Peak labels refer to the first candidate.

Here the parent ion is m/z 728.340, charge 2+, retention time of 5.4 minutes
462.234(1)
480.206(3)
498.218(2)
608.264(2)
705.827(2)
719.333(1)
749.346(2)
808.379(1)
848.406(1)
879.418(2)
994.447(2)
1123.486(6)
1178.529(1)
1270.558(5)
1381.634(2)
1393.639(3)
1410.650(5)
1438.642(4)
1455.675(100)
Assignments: y4 (480.206); y5 +Q (608.264); y7 +TV (808.379); y8 +A (879.418); y9 +D (994.447); y10 +E (1123.486); y11 +F (1270.558); b3 +(+57.02)-KFE (462.234); b6 +DAT (749.346); b7 +V (848.406); b10 +QSD (1178.529); p-H2O²⁺ (719.333); p (1455.675)
Suggested sequence: (+57.02)-KFEDATVQSDMK 0.85 or K(+57.02)FEDATVQSDMK 0.05
Localization is not certain.
Modifications: carbamidomethylation on the N-terminus; Calculated monoisotopic mass: 1454.6711 Da; Bonds covered: 9 of 11; Measured neutral mass: 1454.665 Da; Order not shown by the fragments: S9-D10, M11-K12

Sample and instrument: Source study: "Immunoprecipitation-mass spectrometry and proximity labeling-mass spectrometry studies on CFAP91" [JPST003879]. Material from Mus musculus was analysed. Digested with trypsin.